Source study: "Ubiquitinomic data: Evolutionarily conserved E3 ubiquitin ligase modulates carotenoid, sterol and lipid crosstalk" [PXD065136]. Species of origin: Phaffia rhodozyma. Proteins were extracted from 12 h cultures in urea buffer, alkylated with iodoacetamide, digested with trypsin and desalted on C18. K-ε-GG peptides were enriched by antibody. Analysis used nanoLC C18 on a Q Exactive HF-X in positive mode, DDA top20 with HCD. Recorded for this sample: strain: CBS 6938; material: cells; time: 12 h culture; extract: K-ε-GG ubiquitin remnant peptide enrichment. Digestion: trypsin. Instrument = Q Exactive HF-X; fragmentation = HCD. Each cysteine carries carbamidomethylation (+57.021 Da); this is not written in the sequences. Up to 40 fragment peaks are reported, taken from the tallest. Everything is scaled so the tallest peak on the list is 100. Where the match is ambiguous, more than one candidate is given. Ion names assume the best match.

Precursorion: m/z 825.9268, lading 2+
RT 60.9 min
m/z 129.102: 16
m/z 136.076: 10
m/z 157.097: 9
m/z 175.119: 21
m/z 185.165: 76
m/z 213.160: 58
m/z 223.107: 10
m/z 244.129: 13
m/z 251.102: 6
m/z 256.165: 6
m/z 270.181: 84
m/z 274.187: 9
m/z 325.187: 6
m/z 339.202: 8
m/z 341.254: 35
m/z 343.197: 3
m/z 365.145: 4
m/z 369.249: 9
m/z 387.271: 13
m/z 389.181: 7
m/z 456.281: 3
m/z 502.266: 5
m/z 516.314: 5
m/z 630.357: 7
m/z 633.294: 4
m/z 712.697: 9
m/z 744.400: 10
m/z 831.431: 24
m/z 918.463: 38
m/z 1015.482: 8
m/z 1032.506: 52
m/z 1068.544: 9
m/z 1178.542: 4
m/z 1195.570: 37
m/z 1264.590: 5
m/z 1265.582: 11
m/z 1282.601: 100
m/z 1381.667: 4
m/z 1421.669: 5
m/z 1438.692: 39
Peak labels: [(175.119, "y1+ +R"), (274.187, "y2+ +V"), (387.271, "y3+ +L"), (516.314, "y4+ +E"), (630.357, "y5+ +N"), (744.400, "y6+ +N"), (831.431, "y7+ +S"), (918.463, "y8+ +S"), (1032.506, "y9+ +N"), (1195.570, "y10+ +Y"), (1282.601, "y11+ +S"), (1381.667, "y12+ +V"), (1438.692, "y13+ +G"), (213.160, "b2+ +IV"), (270.181, "b3+ +G"), (369.249, "b4+ +V"), (456.281, "b5+ +S"), (1264.590, "b12+"), (1015.482, "y9-NH3+"), (1178.542, "y10-NH3+"), (1265.582, "y11-NH3+"), (633.294, "y11-NH3++"), (1421.669, "y13-NH3+"), (185.165, "a2+"), (341.254, "a4+"), (129.102, "int. VG-CO"), (157.097, "int. VG"), (223.107, "int. SY-CO"), (244.129, "int. GVS"), (251.102, "int. SY"), (256.165, "int. VGV"), (343.197, "int. VGVS"), (365.145, "int. SYN"), (136.076, "imm(Y)")]
Candidates, best first: {"IVGVSYNSSNNELVR": 0.99}
Molecular formula: C70H115N21O25
Share of listed intensity explained: 94%
Bond coverage: 13 of 14
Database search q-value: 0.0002
From protein: 40S ribosomal protein S8 (A0A0F7SIM7)
Location: 78-92
Taxon: Phaffia rhodozyma
Neutral mass: 1649.839 Da
Order not fixed by the main ion series: I1-V2